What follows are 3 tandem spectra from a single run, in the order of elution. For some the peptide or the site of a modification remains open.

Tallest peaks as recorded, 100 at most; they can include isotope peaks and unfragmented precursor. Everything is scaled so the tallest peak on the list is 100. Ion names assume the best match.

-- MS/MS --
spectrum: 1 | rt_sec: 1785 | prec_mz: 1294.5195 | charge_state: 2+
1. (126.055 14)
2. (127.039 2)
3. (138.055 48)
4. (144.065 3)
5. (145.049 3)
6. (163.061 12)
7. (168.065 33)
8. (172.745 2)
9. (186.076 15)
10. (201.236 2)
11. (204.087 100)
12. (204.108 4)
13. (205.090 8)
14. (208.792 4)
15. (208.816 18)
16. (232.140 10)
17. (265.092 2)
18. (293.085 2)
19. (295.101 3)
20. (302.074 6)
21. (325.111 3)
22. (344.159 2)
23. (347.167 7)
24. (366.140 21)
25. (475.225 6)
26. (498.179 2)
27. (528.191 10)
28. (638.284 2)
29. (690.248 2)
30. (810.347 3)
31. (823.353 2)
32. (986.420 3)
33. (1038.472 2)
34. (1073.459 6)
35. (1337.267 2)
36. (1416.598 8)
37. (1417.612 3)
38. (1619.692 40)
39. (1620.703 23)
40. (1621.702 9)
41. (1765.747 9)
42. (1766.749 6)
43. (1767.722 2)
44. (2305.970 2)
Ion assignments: nothing assigned
Peptide: no confident match

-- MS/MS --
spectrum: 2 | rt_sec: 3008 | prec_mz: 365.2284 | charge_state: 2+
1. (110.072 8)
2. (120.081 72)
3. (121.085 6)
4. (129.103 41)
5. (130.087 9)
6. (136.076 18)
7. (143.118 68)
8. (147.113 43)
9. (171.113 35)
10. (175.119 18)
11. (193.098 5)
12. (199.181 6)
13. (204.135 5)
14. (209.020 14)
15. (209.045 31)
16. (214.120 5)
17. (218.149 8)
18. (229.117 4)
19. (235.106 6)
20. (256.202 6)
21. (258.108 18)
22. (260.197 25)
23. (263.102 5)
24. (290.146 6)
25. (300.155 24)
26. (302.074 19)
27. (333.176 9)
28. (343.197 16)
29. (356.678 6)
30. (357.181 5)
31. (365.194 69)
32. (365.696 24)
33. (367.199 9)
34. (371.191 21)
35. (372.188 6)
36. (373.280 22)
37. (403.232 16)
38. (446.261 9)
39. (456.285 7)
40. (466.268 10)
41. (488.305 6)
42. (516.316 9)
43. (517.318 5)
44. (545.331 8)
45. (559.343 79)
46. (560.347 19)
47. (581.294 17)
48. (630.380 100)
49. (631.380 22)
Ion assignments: 147.113 -> y1; 260.197 -> y2; 373.280 -> y3; 488.305 -> y4; 559.343 -> y5; 630.380 -> y6; 171.113 -> b2; 129.103 -> y1-18; 130.087 -> y1-17; 143.118 -> a2; 229.117 -> DL internal; 258.108 -> AAD internal; 300.155 -> ADL internal; 371.191 -> AADL internal; 560.347 -> y5 M+1; 631.380 -> y6 M+1
Peptide: VAADLLK [confident, 98%]
Precursor error: -1.4 ppm

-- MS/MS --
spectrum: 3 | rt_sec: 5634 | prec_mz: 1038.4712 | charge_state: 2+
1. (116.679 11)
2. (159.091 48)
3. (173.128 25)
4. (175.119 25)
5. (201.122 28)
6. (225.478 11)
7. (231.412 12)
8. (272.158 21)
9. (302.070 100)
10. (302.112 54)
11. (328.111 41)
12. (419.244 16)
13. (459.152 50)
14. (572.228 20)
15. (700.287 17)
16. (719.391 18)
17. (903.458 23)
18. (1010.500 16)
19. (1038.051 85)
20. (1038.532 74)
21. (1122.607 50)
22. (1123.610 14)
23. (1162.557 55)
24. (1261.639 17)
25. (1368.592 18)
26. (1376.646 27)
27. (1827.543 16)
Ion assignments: nothing assigned
Peptide: no reliable match

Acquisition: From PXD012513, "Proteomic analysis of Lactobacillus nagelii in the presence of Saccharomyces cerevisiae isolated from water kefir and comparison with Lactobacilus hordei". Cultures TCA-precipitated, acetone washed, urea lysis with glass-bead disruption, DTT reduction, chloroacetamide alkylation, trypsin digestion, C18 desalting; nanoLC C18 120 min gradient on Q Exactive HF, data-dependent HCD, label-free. Recorded for this sample: organism: Liquorilactobacillus hordei; strain: TMW 1.1822; material: whole culture cells; treatment: none (single culture); time: 10 hour; medium: water kefir medium. Proteins were subjected to digestion with trypsin. Fragmentation by HCD; spectra measured on Q Exactive HF.